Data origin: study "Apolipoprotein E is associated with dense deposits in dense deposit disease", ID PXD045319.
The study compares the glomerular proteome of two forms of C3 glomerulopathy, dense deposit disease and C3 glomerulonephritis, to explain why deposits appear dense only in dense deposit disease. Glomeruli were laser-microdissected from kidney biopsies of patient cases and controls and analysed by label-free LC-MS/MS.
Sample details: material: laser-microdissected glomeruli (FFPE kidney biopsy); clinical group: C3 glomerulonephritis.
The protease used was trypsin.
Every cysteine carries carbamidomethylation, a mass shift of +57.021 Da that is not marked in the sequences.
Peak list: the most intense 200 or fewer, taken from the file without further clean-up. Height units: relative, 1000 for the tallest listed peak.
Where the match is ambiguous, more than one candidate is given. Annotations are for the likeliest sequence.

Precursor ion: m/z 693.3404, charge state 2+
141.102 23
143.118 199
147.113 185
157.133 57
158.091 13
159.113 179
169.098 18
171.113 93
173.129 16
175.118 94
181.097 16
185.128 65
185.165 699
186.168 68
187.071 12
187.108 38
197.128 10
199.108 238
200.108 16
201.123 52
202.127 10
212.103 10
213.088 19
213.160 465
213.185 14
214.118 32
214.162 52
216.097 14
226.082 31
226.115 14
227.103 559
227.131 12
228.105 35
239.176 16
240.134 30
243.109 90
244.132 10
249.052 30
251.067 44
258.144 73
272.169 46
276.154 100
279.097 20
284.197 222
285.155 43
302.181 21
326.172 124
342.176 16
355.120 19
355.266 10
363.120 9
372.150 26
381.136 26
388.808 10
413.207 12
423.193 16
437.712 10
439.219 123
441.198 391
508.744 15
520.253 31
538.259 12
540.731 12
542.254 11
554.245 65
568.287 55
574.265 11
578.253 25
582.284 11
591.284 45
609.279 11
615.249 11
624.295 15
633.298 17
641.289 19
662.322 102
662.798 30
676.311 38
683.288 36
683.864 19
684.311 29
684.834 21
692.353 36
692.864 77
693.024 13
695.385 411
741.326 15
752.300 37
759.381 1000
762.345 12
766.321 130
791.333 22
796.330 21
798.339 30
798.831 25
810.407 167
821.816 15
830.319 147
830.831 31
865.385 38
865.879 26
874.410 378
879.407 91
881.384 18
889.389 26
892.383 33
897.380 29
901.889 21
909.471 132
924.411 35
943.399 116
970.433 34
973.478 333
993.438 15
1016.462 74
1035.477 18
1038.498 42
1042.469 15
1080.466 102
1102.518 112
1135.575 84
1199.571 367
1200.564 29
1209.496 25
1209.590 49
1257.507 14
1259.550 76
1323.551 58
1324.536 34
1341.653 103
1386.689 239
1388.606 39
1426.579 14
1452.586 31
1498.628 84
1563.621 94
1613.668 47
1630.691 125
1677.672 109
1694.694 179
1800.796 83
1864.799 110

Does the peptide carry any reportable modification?
Reportable modification: yes; oxidation on M11.

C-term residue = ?
R (arginine).

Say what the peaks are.
y1 175.118; y2 272.169; y4 520.253; y5 591.284; y6 662.322; y7 759.381; y8 874.410; y8(2+) 437.712; y9 973.478; y10 1102.518; y11 1199.571; b2 187.108; b4 413.207; y1-17 158.091; y5-17 574.265; y7-64 695.385; y8-64 810.407; y9-64 909.471; y11-64 1135.575; b2-18 169.098; b6-18 609.279; a2 159.113; prec-17(2+) 684.834; int(PAA) 240.134; int(VPE) 326.172; int(PEVD) 441.198; y11 M+1 1200.564

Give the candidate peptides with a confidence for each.
1. SVPEVDPAATM(+15.99)PR (0.99)
Apparently also in the isolation window: VLAVNQENEHLM(+15.99)EDYEK, charge 3, m/z 692.99; its peaks: y1 147.113; b2 213.160; y2 276.154; b3 284.197; y3 439.219; y4 554.245; y5 683.288; y6 830.319; y8 1080.466; y10 1323.551; y11 1452.586; y13 1694.694; y15 1864.799